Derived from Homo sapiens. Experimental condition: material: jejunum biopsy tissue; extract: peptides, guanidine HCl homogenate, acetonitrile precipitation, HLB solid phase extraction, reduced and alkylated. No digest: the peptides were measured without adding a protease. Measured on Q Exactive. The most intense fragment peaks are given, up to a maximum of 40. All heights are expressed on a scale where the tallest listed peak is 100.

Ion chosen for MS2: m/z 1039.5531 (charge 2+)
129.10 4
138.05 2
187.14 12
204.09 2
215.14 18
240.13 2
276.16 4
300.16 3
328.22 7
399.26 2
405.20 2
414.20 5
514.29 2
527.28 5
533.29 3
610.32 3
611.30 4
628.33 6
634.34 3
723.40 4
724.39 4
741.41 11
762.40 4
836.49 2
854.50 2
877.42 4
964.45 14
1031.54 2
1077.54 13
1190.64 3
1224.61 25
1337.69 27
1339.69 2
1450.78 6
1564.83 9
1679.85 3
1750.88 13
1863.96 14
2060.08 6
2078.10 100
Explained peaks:
a2	187.14
b2	215.14
y2	276.16
int IAD	300.16
b3	328.22
b4	399.26
y3	405.20
int IADN	414.20
b5	514.29
y4	533.29
b6-18	610.32
b6-17	611.30
b6	628.33
y5	634.34
b7-18	723.40
b7-17	724.39
b7	741.41
y6	762.40
b8-18	836.49
b8	854.50
y7	877.42
y8	964.45
y9	1077.54
y10	1224.61
y11	1337.69
y12	1450.78
y13	1564.83
y14	1679.85
y15	1750.88
y16	1863.96
parent	2078.10
Shortlist: {"TIIADNIIFLSDQTKEKE": 0.99}
Modified residues: none
Elemental formula: C92H152N22O32
Theoretical neutral mass: 2077.0943 Da
Intensity explained: 92%
Cleavages seen: 15 of 17
Protein match: Single-stranded DNA-binding protein, mitochondrial (SSBP1, Q04837)
Neutral mass: 2077.092 Da
Stretches of unproven order: T1-I2, K17-E18